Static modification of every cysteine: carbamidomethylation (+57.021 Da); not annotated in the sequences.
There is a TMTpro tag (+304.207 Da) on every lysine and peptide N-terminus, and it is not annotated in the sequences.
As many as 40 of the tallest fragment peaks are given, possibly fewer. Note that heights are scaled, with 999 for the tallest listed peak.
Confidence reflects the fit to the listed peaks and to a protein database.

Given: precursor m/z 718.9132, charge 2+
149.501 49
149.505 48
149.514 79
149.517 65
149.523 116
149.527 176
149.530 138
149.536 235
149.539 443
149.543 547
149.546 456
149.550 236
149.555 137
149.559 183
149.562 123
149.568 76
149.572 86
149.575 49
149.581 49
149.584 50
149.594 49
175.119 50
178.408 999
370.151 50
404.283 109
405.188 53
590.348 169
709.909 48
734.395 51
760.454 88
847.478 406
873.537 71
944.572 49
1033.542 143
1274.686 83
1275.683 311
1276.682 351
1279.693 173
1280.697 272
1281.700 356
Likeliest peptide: VADIGLAAW(kyn)GR
Probability: 0.90
Modifications: oxidation to kynurenine on W9
Formula: C58[13C]7H106N16[15N]2O18
Monoisotopic mass: 1435.8108 Da
Error: +0.7 ppm
Explained intensity: 17%
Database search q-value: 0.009
Protein: Adenosylhomocysteinase (AHCY, P23526)
Residues: 9-19
Residues the ladder does not order: A2-D3, A8-G10
Peak assignments: 847.478 -> y8; 590.348 -> b3; 1033.542 -> y10; 404.283 -> b1; 760.454 -> b5; 873.537 -> b6; 405.188 -> y3-17; 734.395 -> y7; 175.119 -> y1; 944.572 -> b7; 709.909 -> precursor-18^2+

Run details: Source organism: Homo sapiens. Sample details: strain: HCT116; material: cell lysate; extract: soluble fraction after 48-58 °C heat gradient; multiplexed treatments: water control, O-acetyl-ADP-ribose, ADP-ribose, nicotinamide, NAD, AMP (1 mM each). Peptides were produced with trypsin as the protease. Peptides were fragmented with HCD and the spectra were recorded on Orbitrap Fusion Lumos.